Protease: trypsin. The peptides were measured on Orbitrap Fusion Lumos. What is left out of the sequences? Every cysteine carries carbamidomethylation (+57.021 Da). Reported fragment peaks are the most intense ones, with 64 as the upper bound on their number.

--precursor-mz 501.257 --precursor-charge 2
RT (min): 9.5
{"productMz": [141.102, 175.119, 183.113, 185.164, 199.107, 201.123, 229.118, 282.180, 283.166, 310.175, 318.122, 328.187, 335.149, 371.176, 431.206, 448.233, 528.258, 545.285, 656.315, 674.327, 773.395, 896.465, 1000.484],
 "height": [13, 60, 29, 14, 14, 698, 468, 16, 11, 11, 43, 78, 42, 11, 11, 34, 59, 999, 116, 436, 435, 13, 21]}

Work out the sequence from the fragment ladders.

Precursor at m/z 501.257 and 2+, hence neutral mass 1000.499 Da.

y ladder as read from the C-terminus, with water plus a proton (19.018) as the base:
y1 175.119: +156.101 = R
y2 335.149: +160.030 = C(+57.02)
y3 448.233: +113.084 = L/I
y4 545.285: +97.052 = P
y5 674.327: +129.042 = E
y6 773.395: +99.068 = V
MH+ minus the last y ion: 228.11 = a mass that would fit D + L/I, or E + V, or M + P

b ladder from the N-terminus, baseline proton = 1.007:
b2 229.118: +228.111 = a mass that would fit D + L/I, or E + V, or M + P
b3 328.187: +99.069 = V

Combined: [228.111 Da]VEPLCR. These steps give only the mass of each gap. Any L could be I.

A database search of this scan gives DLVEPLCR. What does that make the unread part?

DL accounts for the 228.111 gap (calc. 228.111).
Whole peptide: calculated 1000.501 Da, measured 1000.499.

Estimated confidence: 99%
What each peak is: 175.119: y1, 201.123: a2, 229.118: b2, 310.175: b3-H2O, 318.122: y2-NH3, 328.187: b3, 335.149: y2, 371.176: internal PLC, 431.206: y3-NH3, 448.233: y3, 528.258: y4-NH3, 545.285: y4, 656.315: y5-H2O, 674.327: y5, 773.395: y6